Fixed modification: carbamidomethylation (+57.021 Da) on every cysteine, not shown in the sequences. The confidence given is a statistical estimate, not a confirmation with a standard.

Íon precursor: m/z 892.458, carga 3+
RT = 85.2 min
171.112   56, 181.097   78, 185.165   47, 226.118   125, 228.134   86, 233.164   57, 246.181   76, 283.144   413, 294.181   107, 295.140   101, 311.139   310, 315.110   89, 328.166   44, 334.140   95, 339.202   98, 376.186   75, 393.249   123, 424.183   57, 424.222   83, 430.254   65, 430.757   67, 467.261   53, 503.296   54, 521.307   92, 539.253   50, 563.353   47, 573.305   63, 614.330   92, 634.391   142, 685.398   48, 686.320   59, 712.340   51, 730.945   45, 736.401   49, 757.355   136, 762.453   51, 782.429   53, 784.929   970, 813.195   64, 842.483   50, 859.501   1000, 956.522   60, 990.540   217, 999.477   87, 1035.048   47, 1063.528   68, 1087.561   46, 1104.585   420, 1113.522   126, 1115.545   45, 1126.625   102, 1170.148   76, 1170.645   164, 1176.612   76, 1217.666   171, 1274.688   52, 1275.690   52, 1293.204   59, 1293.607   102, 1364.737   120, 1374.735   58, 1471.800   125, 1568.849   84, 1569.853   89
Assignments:
| m/z | ion |
|---|---|
| 246.181 | y2+ +VK |
| 393.249 | y3+ +F |
| 521.307 | y4+ +Q |
| 634.391 | y5+ +L |
| 762.453 | y6+ +Q |
| 859.501 | y7+ +P |
| 430.254 | y7++ |
| 990.540 | y8+ +M |
| 1104.585 | y9+ +N |
| 1217.666 | y10+ +L |
| 1364.737 | y11+ +F |
| 311.139 | b2+ +YF |
| 424.222 | b3+ +I |
| 539.253 | b4+ +D |
| 686.320 | b5+ +F |
| 757.355 | b6+ +A |
| 999.477 | b8+ +LE |
| 1113.522 | b9+ +N |
| 503.296 | y4-H2O+ |
| 842.483 | y7-NH3+ |
| 1087.561 | y9-NH3+ |
| 1293.607 | b11-H2O+ |
| 283.144 | a2+ |
| 226.118 | PQ internal |
| 228.134 | LN internal |
| 334.140 | DFA internal |
| 339.202 | PQL internal |
| 376.186 | FID internal |
| 467.261 | PQLQ internal |
| 573.305 | PTFLN internal |
| 614.330 | PQLQF internal |
| 430.757 | y7++ isotope |
Proposed sequence: YFIDFALENPTFLNMPQLQFVK
ID confidence: 99%
Other candidates: n/a
Mods: none; Calculated monoisotopic mass: 2674.3505 Da; Explained intensity: 60%; Bond coverage: 17 of 21; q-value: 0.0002

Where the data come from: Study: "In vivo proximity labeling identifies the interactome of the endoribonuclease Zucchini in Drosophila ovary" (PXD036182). The sample was sourced from Drosophila melanogaster. The sample: material: ovary; extract: streptavidin-enriched biotinylated peptides. The peptides result from digestion with trypsin. Fragment spectra were generated by HCD and measured on Orbitrap Eclipse.